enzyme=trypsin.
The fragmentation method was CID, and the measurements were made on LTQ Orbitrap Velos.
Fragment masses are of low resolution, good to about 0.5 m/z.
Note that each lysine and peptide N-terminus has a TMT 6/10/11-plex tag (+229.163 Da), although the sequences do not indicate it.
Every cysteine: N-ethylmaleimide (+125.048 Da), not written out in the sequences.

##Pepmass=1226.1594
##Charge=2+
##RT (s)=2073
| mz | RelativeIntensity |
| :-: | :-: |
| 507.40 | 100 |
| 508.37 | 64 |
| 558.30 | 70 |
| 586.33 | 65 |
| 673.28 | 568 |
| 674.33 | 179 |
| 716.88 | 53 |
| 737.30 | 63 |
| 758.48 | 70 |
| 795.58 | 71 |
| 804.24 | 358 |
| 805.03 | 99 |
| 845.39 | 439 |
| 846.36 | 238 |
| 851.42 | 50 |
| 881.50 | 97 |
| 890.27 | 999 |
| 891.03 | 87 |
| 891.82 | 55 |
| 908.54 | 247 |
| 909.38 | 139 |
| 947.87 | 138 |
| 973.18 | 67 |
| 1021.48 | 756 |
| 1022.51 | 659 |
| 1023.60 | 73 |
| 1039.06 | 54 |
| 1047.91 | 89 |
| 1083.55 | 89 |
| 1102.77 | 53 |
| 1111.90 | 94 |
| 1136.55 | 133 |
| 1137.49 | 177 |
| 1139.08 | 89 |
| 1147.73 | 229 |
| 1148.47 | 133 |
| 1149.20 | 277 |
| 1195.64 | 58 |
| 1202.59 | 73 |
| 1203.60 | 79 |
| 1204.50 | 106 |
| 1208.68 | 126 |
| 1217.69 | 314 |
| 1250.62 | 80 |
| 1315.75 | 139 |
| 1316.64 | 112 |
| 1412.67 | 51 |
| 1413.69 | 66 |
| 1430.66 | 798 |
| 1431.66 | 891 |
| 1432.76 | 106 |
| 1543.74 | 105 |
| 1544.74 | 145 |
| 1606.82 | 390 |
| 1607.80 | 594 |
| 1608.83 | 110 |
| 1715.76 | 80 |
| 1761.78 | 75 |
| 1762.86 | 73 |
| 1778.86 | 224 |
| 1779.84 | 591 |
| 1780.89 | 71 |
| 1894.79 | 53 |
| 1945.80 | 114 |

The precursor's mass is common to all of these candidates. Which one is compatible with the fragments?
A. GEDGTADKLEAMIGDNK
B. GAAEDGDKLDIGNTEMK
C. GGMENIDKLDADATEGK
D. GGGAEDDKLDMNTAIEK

Answer: B
Count the b and y ions that match: 5 for A, 21 for B, 2 for C and 3 for D.

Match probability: 99%
Annotation:
507.40: y2
558.30: b4
673.28: b5
674.33: b5 isotope
737.30: y4
804.24: y10 2+
845.39: b7
846.36: b7 isotope
851.42: y5
890.27: y12 2+
908.54: y6
909.38: y6 isotope
947.87: y13 2+
973.18: b15 2+
1021.48: y7
1047.91: y15 2+
1083.55: y16 2+
1136.55: y8
1202.59: b8
1315.75: b9
1316.64: b9 isotope
1412.67: b10-H2O
1413.69: b10-NH3
1430.66: b10
1431.66: b10 isotope
1543.74: b11
1606.82: y10
1761.78: y12-NH3
1762.86: y12-NH3 isotope
1778.86: y12